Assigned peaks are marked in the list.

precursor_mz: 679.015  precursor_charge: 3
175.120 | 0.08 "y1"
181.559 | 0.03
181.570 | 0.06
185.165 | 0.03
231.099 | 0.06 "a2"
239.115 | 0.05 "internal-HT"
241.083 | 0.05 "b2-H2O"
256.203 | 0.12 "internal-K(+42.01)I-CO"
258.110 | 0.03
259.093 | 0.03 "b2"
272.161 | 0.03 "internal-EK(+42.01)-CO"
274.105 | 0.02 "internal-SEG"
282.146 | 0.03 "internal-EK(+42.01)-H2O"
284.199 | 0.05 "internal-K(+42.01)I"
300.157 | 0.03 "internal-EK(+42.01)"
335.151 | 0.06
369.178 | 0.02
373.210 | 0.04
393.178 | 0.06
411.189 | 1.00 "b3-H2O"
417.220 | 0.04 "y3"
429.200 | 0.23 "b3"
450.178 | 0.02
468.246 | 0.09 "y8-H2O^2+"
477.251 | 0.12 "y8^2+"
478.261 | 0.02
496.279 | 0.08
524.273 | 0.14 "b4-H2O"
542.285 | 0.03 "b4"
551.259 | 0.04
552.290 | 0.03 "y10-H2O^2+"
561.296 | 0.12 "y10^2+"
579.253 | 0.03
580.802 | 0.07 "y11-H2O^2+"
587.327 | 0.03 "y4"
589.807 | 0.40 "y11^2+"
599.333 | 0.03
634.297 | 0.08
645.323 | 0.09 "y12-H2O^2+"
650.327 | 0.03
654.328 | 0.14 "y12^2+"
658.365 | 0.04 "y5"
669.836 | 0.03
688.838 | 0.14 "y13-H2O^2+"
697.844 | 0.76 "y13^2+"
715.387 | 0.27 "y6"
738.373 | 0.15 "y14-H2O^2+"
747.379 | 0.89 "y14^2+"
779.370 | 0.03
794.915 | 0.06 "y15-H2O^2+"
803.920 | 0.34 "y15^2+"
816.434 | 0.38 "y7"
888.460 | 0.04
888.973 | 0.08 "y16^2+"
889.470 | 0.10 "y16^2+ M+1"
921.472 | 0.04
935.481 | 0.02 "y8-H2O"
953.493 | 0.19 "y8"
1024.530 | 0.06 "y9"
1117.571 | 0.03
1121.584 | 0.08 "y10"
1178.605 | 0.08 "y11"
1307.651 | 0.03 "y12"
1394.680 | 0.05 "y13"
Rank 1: EEK(+42.01)IVSEGPAHTGAK(+42.01)NQR
Estimated confidence: probable
Modifications: acetylation on K3 and acetylation on K15
Chemical formula: C85H139N27O31
Calculated mass: 2034.0130 Da
Explained intensity: 89%
Cleavages seen: 15 of 17
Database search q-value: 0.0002
Organism: Saccharomyces cerevisiae
Observed mass: 2034.023 Da
Residues whose order the peaks leave open: N16-Q17

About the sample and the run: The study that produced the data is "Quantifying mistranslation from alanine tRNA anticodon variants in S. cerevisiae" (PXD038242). Sample origin: Saccharomyces cerevisiae. Recorded for this sample: material: cells; medium: medium lacking leucine and uracil. The protease used was trypsin. Fragmentation by HCD; spectra measured on Orbitrap Eclipse.